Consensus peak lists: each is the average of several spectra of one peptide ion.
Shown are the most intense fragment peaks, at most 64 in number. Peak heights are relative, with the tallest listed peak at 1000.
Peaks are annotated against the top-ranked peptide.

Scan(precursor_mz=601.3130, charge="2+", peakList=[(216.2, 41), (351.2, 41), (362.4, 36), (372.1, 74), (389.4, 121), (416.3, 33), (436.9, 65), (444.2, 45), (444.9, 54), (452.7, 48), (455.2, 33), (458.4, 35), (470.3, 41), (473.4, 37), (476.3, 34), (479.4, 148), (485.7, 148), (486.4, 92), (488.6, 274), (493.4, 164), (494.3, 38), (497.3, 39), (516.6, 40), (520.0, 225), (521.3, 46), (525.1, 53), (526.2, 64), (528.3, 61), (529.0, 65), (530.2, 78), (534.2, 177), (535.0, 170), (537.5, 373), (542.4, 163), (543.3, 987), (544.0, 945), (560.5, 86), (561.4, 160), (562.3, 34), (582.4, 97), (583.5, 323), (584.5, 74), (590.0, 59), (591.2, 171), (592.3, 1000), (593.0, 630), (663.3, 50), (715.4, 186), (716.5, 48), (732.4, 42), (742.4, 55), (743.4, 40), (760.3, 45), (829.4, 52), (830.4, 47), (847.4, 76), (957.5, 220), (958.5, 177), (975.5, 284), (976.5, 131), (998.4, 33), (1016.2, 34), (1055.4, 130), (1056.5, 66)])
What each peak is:
* 362.4 = y3
* 458.4 = y4-17
* 479.4 = b10-98^2
* 488.6 = y10-98^2
* 521.3 = b5-18
* 528.3 = b6-98
* 537.5 = y10^2
* 592.3 = prec-18^2
* 663.3 = y6
* 732.4 = y7-98
* 742.4 = b8-98
* 829.4 = b9-98
* 957.5 = b10-98
* 975.5 = y10-98
* 976.5 = y10-98+i
* 998.4 = y9-18
* 1055.4 = b10
Likeliest peptide: KGSVS[+79.9663]STISKK
Chance of being right: 60%
Next best: KGSVSSTIS[+79.9663]KK (confidence 20%); KGSVSS[+79.9663]TISKK (confidence 10%); KGSVSST[+79.9663]ISKK (confidence 5%)

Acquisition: This sample is of Plasmodium falciparum origin. Fragmentation mode: CID. Fragment m/z values are accurate only to about 0.5.